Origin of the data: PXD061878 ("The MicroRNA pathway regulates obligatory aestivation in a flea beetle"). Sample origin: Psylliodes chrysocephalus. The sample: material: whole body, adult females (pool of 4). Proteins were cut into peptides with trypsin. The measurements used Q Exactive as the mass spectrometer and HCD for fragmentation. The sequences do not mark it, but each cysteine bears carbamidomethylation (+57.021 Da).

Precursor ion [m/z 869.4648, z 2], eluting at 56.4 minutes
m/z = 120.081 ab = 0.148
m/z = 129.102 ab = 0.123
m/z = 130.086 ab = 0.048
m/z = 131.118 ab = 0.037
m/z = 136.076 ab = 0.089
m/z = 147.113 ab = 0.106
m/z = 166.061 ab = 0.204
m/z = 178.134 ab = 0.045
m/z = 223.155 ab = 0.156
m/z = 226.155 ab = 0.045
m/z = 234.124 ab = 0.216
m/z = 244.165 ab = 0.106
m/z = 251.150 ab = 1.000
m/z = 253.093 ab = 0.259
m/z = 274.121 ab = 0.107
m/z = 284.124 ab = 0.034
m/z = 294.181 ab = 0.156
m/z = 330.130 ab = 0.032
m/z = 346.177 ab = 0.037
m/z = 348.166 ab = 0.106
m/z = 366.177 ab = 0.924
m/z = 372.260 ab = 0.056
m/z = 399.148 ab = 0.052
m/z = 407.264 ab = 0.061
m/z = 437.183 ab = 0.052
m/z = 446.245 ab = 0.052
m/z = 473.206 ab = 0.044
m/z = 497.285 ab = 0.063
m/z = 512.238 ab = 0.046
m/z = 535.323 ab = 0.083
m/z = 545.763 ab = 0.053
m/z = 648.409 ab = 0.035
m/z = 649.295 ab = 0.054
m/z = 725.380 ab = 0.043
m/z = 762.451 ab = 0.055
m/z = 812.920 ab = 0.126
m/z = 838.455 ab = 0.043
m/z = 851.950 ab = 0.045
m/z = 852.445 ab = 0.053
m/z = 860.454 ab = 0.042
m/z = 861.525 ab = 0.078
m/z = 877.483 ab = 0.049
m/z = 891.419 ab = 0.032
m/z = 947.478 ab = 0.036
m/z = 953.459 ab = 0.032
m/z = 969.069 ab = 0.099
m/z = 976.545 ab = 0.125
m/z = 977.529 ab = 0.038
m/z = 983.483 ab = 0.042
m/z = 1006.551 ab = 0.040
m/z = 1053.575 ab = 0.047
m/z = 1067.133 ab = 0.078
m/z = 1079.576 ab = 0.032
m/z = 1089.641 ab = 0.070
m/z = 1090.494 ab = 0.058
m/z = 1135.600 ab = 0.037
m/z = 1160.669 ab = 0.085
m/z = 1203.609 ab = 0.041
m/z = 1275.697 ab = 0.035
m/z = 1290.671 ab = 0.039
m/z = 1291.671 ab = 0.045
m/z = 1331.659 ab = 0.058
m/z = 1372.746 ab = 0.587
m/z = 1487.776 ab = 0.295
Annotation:
mz,ion
120.081,imm. F
129.102,y(1)-18
130.086,y(1)-17
147.113,y(1)
223.155,a(2)
251.150,b(2)
253.093,internal HD
284.124,internal PDA
294.181,y(2)
348.166,b(3)-18
366.177,b(3)
399.148,internal DPDA
407.264,y(3)
512.238,internal PDAID
535.323,y(4)
545.763,b(10)^2+
648.409,y(5)
649.295,b(6)
762.451,y(6)
812.920,y(14)^2+
860.454,precursor-18^2+
861.525,y(7)
976.545,y(8)
1089.641,y(9)
1160.669,y(10)
1203.609,b(11)
1275.697,y(11)
1331.659,b(12)
1372.746,y(12)
1487.776,y(13)
Sequence: LHDPDAIDVNIQIFK
Assignment confidence: 99%
Modified residues: none; Calculated monoisotopic mass: 1736.9097 Da; Neutral mass: 1736.915 Da